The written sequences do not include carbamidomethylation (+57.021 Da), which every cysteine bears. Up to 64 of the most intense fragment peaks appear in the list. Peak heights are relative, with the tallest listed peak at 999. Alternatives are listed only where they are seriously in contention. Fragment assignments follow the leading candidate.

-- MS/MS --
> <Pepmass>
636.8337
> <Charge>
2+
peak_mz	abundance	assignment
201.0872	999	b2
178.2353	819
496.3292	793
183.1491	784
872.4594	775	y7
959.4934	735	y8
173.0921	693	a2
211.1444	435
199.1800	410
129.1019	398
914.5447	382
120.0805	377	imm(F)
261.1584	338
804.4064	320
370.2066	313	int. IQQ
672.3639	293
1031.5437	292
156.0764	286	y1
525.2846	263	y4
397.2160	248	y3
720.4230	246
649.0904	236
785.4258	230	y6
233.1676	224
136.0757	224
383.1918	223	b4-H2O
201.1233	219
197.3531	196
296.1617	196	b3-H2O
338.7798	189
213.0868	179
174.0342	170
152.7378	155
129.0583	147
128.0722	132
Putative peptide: EALSSFIQQIH (0.99)
Formula: C57H89N15O18
Calculated mass: 1271.6510 Da
Bond coverage: 7 of 10
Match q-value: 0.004
Specificity: one end was not made by the enzyme
Stretches of unproven order: E1-A2, F6-I7, Q9-I10

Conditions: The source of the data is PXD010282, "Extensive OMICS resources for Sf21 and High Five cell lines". The study's record names Spodoptera frugiperda and Trichoplusia ni. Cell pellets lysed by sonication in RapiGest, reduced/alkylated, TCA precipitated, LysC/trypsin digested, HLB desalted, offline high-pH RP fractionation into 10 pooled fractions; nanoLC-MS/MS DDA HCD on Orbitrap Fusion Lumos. The sample: strain: High Five; material: cells; extract: tryptic peptides, high pH reversed-phase prefractionated; method: MaxQuant Andromeda peak list, HCD FTMS. The peptides result from digestion with trypsin. Fragment peaks have been charge-reduced to 1+ wherever their charge could be determined.